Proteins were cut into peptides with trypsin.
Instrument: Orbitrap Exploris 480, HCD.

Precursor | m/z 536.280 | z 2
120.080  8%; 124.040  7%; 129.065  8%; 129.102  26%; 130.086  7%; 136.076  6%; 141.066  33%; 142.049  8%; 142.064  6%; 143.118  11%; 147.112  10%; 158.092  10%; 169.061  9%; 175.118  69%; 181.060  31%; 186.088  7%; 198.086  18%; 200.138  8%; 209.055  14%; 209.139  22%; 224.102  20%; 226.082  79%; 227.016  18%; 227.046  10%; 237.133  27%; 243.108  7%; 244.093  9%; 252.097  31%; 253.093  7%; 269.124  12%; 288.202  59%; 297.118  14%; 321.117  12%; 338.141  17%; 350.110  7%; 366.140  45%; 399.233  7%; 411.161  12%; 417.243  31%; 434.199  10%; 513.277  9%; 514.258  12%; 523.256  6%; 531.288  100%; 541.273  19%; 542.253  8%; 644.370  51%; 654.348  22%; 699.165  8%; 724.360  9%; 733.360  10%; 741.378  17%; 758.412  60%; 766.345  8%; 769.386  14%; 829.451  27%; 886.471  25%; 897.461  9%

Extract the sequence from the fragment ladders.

The precursor's neutral mass is 1070.545 Da, given m/z 536.280 and charge 2+.

In the y series, reading runs from the C-terminus and begins at water plus a proton (19.018):
y1 175.118: +156.100 = R
y2 288.202: +113.084 = L/I
y3 417.243: +129.041 = E
y4 531.288: +114.045 = N
y5 644.370: +113.082 = L/I
y6 758.412: +114.042 = N
y7 829.451: +71.039 = A
y8 886.471: +57.020 = G
Gap from the last y ion to MH+: 185.08 = Q with the terminal +57.02

For the b series, read from the N-terminus and start from a proton (1.007):
b1 186.088: +185.081 = Q with the terminal +57.02
b2 243.108: +57.020 = G
b 541.273: +298.165 = unidentified residues

Peptide match (cam)-QGANINEIR; calc. mass 1070.547 Da. The mass differences alone cannot distinguish L from I.

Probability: 0.85
Ions assigned: y(1) (175.12), y(2) (288.20), y(3) (417.24), y(4) (531.29), y(5) (644.37), y(6) (758.41), y(7) (829.45), y(8) (886.47), b(1) (186.09), b(2) (243.11), b(5) (541.27), y(3)-18 (399.23), y(4)-18 (513.28), y(4)-17 (514.26), b(2)-17 (226.08), b(3)-17 (297.12), b(4)-17 (411.16), b(5)-18 (523.26), b(7)-18 (766.35), a(1) (158.09), internal GA (129.07), internal NE (244.09)